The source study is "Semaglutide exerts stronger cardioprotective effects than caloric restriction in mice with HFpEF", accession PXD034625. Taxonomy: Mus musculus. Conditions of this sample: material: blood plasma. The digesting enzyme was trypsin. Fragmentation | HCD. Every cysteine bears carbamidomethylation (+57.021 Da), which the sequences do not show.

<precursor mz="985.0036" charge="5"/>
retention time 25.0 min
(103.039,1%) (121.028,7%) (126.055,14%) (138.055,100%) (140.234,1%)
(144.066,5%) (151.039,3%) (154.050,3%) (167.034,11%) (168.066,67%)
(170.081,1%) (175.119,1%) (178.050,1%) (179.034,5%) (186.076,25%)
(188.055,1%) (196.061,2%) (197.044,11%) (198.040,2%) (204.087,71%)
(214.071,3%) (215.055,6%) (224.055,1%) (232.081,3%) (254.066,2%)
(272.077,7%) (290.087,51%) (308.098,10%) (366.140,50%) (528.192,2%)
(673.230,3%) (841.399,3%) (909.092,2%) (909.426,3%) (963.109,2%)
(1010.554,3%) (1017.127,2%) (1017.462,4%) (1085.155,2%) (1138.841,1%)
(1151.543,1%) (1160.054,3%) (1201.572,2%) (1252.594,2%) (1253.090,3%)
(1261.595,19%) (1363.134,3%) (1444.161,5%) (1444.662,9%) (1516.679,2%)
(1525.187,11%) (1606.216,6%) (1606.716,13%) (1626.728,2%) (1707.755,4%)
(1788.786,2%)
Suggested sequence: no reliable match
Precursor neutral mass: 4919.982 Da